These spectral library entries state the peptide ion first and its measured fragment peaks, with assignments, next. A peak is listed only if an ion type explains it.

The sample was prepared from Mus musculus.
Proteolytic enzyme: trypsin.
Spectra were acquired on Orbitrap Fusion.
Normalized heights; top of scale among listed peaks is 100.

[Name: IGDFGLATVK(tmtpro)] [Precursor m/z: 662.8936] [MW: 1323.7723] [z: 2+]
Ion m/z | Abundance | Ion
----- | ----- | -----
120.081 | 26 | immonium F
171.113 | 19 | b(2)
205.098 | 16 | FG internal
235.108 | 15 | DF-CO internal
263.104 | 21 | DF internal
286.141 | 51 | b(3)
318.181 | 15 | FGL internal
320.125 | 20 | GDF internal
377.147 | 15 | GDFG internal
451.322 | 100 | y(1)
490.231 | 18 | b(5)
550.390 | 38 | y(2)
651.438 | 50 | y(3)
722.476 | 47 | y(4)
END
Reliability: almost certain

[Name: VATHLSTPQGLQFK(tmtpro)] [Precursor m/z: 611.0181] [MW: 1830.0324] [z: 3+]
Ion m/z | Abundance | Ion
----- | ----- | -----
110.072 | 18 | immonium H
120.081 | 21 | immonium F
143.118 | 23 | a(2)
171.113 | 11 | b(2)
198.124 | 4 | PQ-CO internal
211.120 | 5 | TH-CO internal
223.156 | 4 | HL-CO internal
226.119 | 24 | PQ internal
239.115 | 10 | TH internal
242.150 | 5 | LQ internal
251.151 | 10 | HL internal
283.141 | 15 | PQG internal
299.173 | 4 | QGL internal
299.699 | 5 | y(2)^2+
305.215 | 11 | whole tag
310.152 | 9 | ATH internal
352.199 | 9 | THL internal
381.225 | 13 | a(4)
391.210 | 8 | b(4)-H2O
409.220 | 21 | b(4)
423.236 | 8 | ATHL internal
439.231 | 4 | THLS internal
451.321 | 100 | y(1)
494.310 | 16 | a(5)
496.763 | 4 | b(10)^2+
504.295 | 3 | b(5)-H2O
522.305 | 36 | b(5)
524.285 | 4 | PQGLQ internal
591.327 | 11 | b(6)-H2O
598.390 | 82 | y(2)
609.337 | 17 | b(6)
682.389 | 4 | a(7)
692.374 | 37 | b(7)-H2O
708.439 | 5 | y(3)-H2O
709.423 | 26 | y(3)-NH3
710.385 | 27 | b(7)
726.449 | 19 | y(3)
896.554 | 6 | y(5)
935.497 | 4 | b(9)
964.526 | 3 | a(10)
974.507 | 4 | b(10)-H2O
992.518 | 16 | b(10)
END
Reliability: almost certain

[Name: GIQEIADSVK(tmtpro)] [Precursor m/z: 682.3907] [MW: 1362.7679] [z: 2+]
Ion m/z | Abundance | Ion
----- | ----- | -----
143.118 | 57 | a(2)
171.113 | 37 | b(2)
230.115 | 21 | QE-CO internal
258.109 | 94 | QE internal
299.172 | 97 | b(3)
371.193 | 24 | IQE internal
428.215 | 54 | b(4)
451.321 | 100 | y(1)
550.392 | 30 | y(2)
637.423 | 80 | y(3)
752.448 | 66 | y(4)
823.486 | 60 | y(5)
END
Reliability: almost certain

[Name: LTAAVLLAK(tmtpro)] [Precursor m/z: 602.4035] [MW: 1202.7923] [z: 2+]
Ion m/z | Abundance | Ion
----- | ----- | -----
173.093 | 14 | TA internal
197.129 | 42 | b(2)-H2O
215.140 | 11 | b(2)
242.151 | 21 | AAV internal
244.130 | 40 | TAA internal
268.167 | 70 | b(3)-H2O
284.198 | 14 | AVL internal
286.177 | 13 | b(3)
329.219 | 11 | a(4)
343.199 | 18 | TAAV internal
355.236 | 12 | AAVL internal
357.215 | 52 | b(4)
438.273 | 20 | b(5)-H2O
451.322 | 68 | y(1)
456.283 | 18 | b(5)
522.359 | 100 | y(2)
635.443 | 73 | y(3)
748.528 | 41 | y(4)
END
Reliability: almost certain